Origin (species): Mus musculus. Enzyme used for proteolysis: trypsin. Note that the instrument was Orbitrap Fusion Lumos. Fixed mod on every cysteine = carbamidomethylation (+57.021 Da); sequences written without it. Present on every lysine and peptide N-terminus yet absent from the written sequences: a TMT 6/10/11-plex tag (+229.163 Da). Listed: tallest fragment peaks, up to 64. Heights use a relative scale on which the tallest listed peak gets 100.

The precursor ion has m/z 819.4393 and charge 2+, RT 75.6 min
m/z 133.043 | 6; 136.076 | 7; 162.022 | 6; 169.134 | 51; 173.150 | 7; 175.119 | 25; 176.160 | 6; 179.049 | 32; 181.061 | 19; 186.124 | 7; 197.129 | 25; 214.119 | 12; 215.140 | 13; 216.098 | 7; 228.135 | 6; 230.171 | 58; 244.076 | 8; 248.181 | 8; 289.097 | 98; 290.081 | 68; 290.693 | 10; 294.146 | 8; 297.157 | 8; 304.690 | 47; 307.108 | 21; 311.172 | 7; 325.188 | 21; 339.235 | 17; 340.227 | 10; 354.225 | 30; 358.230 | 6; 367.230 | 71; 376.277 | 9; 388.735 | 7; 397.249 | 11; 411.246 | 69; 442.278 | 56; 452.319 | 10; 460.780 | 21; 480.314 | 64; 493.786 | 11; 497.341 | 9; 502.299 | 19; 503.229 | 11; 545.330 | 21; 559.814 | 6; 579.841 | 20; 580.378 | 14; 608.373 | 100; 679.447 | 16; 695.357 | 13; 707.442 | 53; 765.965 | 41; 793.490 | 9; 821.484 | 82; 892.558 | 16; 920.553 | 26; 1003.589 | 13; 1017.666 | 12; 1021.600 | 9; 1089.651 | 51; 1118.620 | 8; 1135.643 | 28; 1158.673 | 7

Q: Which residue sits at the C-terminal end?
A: Residue: cysteine (C).

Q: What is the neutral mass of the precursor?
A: Mass (neutral) 1636.864 Da, computed as (m/z − 1.00728) × 2.

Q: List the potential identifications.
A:
#1 HLQVNVTNPVQC - 0.99

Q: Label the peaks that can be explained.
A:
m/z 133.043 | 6 [Imm-C(cam)]; 136.076 | 7 [?]; 162.022 | 6 [?]; 169.134 | 51 [internal PV-28]; 173.150 | 7 [?]; 175.119 | 25 [?]; 176.160 | 6 [?]; 179.049 | 32 [y1]; 181.061 | 19 [?]; 186.124 | 7 [internal VN-28]; 197.129 | 25 [internal PV]; 214.119 | 12 [internal VN]; 215.140 | 13 [?]; 216.098 | 7 [internal TN]; 228.135 | 6 [internal QV]; 230.171 | 58 [tag ion]; 244.076 | 8 [?]; 248.181 | 8 [?]; 289.097 | 98 [y2-18]; 290.081 | 68 [y2-17]; 290.693 | 10 [?]; 294.146 | 8 [?]; 297.157 | 8 [?]; 304.690 | 47 [?]; 307.108 | 21 [y2]; 311.172 | 7 [internal NPV]; 325.188 | 21 [internal PVQ]; 339.235 | 17 [a1]; 340.227 | 10 [?]; 354.225 | 30 [?]; 358.230 | 6 [?]; 367.230 | 71 [b1]; 376.277 | 9 [?]; 388.735 | 7 [?]; 397.249 | 11 [?]; 411.246 | 69 [?]; 442.278 | 56 [?]; 452.319 | 10 [a2]; 460.780 | 21 [b6(2+)]; 480.314 | 64 [b2]; 493.786 | 11 [?]; 497.341 | 9 [?]; 502.299 | 19 [b7-18(2+)]; 503.229 | 11 [y4]; 545.330 | 21 [?]; 559.814 | 6 [b8-17(2+)]; 579.841 | 20 [?]; 580.378 | 14 [a3]; 608.373 | 100 [b3]; 679.447 | 16 [a4]; 695.357 | 13 [?]; 707.442 | 53 [b4]; 765.965 | 41 [?]; 793.490 | 9 [a5]; 821.484 | 82 [b5]; 892.558 | 16 [a6]; 920.553 | 26 [b6]; 1003.589 | 13 [b7-18]; 1017.666 | 12 [?]; 1021.600 | 9 [b7]; 1089.651 | 51 [?]; 1118.620 | 8 [b8-17]; 1135.643 | 28 [b8]; 1158.673 | 7 [?]

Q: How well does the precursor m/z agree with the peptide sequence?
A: m/z (calc) = 819.4352; error = +5.0 ppm.